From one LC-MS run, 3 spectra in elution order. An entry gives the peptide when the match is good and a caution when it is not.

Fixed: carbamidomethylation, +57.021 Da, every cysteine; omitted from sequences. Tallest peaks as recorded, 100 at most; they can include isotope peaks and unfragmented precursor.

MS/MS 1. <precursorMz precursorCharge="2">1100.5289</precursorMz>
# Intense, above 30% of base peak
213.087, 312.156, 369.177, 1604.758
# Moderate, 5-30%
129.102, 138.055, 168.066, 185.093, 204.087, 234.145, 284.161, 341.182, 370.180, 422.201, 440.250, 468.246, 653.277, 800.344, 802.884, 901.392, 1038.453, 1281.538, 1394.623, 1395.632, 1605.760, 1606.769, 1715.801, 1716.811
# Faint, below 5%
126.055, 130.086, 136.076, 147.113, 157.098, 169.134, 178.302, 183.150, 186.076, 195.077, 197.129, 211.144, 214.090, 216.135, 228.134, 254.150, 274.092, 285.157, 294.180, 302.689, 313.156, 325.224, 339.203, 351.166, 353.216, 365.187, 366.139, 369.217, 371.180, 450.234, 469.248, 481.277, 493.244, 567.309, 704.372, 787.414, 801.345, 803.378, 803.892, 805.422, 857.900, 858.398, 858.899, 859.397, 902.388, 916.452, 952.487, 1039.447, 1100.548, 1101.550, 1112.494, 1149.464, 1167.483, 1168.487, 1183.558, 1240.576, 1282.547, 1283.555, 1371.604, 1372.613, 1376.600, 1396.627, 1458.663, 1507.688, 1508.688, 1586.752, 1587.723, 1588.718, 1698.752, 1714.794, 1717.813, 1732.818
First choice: [+27.9949]-SPVGVQPILNEHTFCAGMSK
Match probability: 85%
Could also be: none
Mods: formylation on the N-terminus
Precursor mass error: -0.9 ppm
Organism: Homo sapiens
Identified fragments: 129.10 = y(1)-H2O, 130.09 = y(1)-NH3, 147.11 = y(1), 157.10 = VG internal, 169.13 = PV-CO internal, 183.15 = PI-CO internal, 185.09 = a(2), 195.08 = b(2)-H2O, 197.13 = PV internal, 211.14 = PI internal, 213.09 = b(2), 214.09 = b(2) iso1, 216.14 = y(2)-H2O, 228.13 = VQ internal, 234.15 = y(2), 254.15 = PVG internal, 284.16 = a(3), 285.16 = GVQ internal, 312.16 = b(3), 313.16 = b(3) iso1, 339.20 = QPI internal, 341.18 = a(4), 351.17 = b(4)-H2O, 353.22 = PVGV internal, 365.19 = y(3), 369.18 = b(4), 370.18 = b(4) iso1, 371.18 = b(4) iso2, 440.25 = a(5), 450.23 = b(5)-H2O, 468.25 = b(5), 469.25 = b(5) iso1, 481.28 = PVGVQ internal, 493.24 = y(5), 653.28 = y(6), 704.37 = PILNEH internal, 800.34 = y(7), 801.35 = y(7) iso1, 802.88 = y(14)++, 857.90 = y(15)-H2O++, 858.40 = y(15)-NH3++, 858.90 = y(15)-NH3++ iso1, 859.40 = y(15)-NH3++ iso2, 901.39 = y(8), 902.39 = y(8) iso1, 916.45 = y(16)++, 1038.45 = y(9), 1039.45 = y(9) iso1, 1167.48 = y(10), 1168.49 = y(10) iso1, 1281.54 = y(11), 1282.55 = y(11) iso1, 1283.56 = y(11) iso2, 1376.60 = y(12)-H2O, 1394.62 = y(12), 1395.63 = y(12) iso1, 1396.63 = y(12) iso2, 1586.75 = y(14)-H2O, 1587.72 = y(14)-NH3, 1588.72 = y(14)-NH3 iso1, 1604.76 = y(14), 1605.76 = y(14) iso1, 1606.77 = y(14) iso2, 1714.79 = y(15)-H2O, 1715.80 = y(15)-NH3, 1716.81 = y(15)-NH3 iso1, 1717.81 = y(15)-NH3 iso2, 1732.82 = y(15)

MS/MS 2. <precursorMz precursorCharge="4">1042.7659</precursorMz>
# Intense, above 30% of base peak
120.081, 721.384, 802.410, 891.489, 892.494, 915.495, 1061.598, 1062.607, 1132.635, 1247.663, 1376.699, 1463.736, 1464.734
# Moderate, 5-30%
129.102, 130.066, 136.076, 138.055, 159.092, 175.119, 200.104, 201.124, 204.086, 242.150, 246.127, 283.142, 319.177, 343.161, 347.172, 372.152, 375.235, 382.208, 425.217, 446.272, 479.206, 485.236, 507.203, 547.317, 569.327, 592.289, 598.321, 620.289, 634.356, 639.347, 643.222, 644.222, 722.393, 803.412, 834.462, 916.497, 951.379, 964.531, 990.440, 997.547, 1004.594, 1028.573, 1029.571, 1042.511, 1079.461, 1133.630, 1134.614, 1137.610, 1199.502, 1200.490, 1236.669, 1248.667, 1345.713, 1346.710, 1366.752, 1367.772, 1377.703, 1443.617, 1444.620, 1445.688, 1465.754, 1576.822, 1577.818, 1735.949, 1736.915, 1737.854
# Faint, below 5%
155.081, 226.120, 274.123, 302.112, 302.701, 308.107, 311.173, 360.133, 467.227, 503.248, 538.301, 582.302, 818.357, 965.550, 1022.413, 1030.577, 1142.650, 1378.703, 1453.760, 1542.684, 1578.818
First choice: SSQSLLDSDDGNTYLDWYLQKPGQSPQLLIYTLSYR as its M+3 isotope
Match probability: 65%
Could also be: SSQSLLDSDDGN[+0.9840]TYLDWYLQKPGQSPQLLIYTLSYR as its M+2 isotope, 15%; SSQSLLDSDDGNTYLDWYLQKPGQSPQ[+0.9840]LLIYTLSYR as its M+2 isotope, 5%
Deamidation and a 13C precursor both add about 1 Da.
Organism: Homo sapiens
Identified fragments, taking the likeliest candidate: 136.08 = imm. Y, 159.09 = imm. W, 175.12 = y(1), 283.14 = PGQ internal, 311.17 = y(5)-H2O++, 372.15 = b(4)-H2O, 425.22 = y(3), 467.23 = PGQSP internal, 485.24 = b(5)-H2O, 503.25 = b(5), 538.30 = y(4), 598.32 = b(6)-H2O, 639.35 = y(5), 802.41 = y(6), 803.41 = y(6) iso1, 915.50 = y(7), 916.50 = y(7) iso1, 1028.57 = y(8), 1029.57 = y(8) iso1, 1030.58 = y(8) iso2, 1134.61 = y(19)++, 1735.95 = y(15)

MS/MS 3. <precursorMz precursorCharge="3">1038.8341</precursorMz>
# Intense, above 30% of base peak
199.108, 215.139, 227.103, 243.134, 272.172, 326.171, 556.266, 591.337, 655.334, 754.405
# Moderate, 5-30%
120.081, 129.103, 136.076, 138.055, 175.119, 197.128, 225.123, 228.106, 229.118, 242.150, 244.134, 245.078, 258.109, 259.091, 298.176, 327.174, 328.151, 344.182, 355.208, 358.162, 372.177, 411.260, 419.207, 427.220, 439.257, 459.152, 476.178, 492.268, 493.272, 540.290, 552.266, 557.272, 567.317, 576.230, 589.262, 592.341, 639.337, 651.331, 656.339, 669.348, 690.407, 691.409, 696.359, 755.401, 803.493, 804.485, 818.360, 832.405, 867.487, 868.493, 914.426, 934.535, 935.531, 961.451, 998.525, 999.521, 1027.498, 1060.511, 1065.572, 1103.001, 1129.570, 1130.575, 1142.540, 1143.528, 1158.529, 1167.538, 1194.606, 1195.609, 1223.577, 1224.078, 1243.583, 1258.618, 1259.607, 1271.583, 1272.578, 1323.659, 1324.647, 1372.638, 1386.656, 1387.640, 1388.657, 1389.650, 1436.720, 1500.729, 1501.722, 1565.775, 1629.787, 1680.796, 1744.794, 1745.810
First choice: ELTPEVLQEW[+31.9898]LDELEEMMLVVHM[+15.9949]PR
Match probability: 85%
Could also be: none
Mods: dioxidation on W10 and oxidation on M23
Precursor mass error: +1.5 ppm
Organism: Homo sapiens
Identified fragments: 175.12 = y(1), 199.11 = TP internal, 215.14 = a(2), 225.12 = b(2)-H2O, 227.10 = PE internal, 228.11 = PE internal iso1, 229.12 = EV internal, 242.15 = LQ internal, 243.13 = b(2), 245.08 = DE internal, 258.11 = QE internal, 259.09 = EE internal, 272.17 = y(2), 326.17 = b(3)-H2O, 327.17 = b(3)-H2O iso1, 328.15 = TPE internal, 344.18 = b(3), 355.21 = y(3)-CH4SO, 358.16 = LDE internal, 372.18 = ELE internal, 419.21 = y(3), 427.22 = TPEV internal, 439.26 = PEVL internal, 476.18 = QEW[+31.9898] internal, 492.27 = y(4)-CH4SO, 493.27 = y(4)-CH4SO iso1, 552.27 = b(5)-H2O, 556.27 = y(4), 557.27 = y(4) iso1, 567.32 = PEVLQ internal, 576.23 = EW[+31.9898]LD internal, 589.26 = LQEW[+31.9898] internal, 591.34 = y(5)-CH4SO, 592.34 = y(5)-CH4SO iso1, 651.33 = b(6)-H2O, 655.33 = y(5), 656.34 = y(5) iso1, 669.35 = b(6), 690.41 = y(6)-CH4SO, 691.41 = y(6)-CH4SO iso1, 696.36 = PEVLQE internal, 754.41 = y(6), 803.49 = y(7)-CH4SO, 867.49 = y(7), 868.49 = y(7) iso1, 934.54 = y(8)-CH4SO, 935.53 = y(8)-CH4SO iso1, 998.53 = y(8), 999.52 = y(8) iso1, 1065.57 = y(9)-CH4SO, 1103.00 = y(17)++, 1129.57 = y(9), 1130.58 = y(9) iso1, 1158.53 = y(18)-NH3++, 1194.61 = y(10)-CH4SO, 1195.61 = y(10)-CH4SO iso1, 1223.58 = y(19)++, 1224.08 = y(19)++ iso1, 1258.62 = y(10), 1323.66 = y(11)-CH4SO, 1387.64 = y(11), 1500.73 = y(12), 1501.72 = y(12) iso1, 1565.78 = y(13)-CH4SO, 1629.79 = y(13), 1744.79 = y(14), 1745.81 = y(14) iso1

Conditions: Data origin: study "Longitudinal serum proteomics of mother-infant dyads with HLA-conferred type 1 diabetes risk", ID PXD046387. Species sampled: Homo sapiens. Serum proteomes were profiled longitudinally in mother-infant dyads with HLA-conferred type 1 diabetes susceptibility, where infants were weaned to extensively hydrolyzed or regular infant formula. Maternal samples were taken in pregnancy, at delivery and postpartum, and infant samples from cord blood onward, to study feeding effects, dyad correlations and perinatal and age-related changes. The sample: material: serum; clinical group: HLA-conferred type 1 diabetes risk. Digested with trypsin. Tandem mass spectra were obtained on Q Exactive HF by means of HCD fragmentation.